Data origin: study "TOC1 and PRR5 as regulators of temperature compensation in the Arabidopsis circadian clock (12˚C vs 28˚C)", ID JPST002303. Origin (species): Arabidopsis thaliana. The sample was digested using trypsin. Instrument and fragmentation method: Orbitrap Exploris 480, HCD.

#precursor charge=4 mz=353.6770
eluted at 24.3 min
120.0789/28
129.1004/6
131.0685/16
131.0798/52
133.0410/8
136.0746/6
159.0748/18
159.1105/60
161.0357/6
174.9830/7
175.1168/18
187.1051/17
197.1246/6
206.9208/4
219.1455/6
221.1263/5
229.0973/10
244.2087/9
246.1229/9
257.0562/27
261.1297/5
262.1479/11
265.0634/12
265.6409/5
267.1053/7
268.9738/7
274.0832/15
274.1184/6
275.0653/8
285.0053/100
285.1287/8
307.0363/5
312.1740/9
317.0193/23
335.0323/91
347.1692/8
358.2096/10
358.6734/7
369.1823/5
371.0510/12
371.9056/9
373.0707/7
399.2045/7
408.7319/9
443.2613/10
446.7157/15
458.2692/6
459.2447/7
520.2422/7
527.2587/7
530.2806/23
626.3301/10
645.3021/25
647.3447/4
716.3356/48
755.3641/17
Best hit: C(+57.02)IVFHEVQHSR
Match confidence: fairly confident
Explained intensity: 17%; Cleavages seen: 9 of 10; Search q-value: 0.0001; Observed mass: 1410.679 Da
Peak identities:
120.0789	imm(F)
175.1168	y1
755.3641	y6
446.7157	y7++
262.1479	y2
626.3301	y5
246.1229	a2
133.0410	a1
347.1692	y8+++
399.2045	y3
527.2587	y4
274.1184	b2
369.1823	y6-H2O++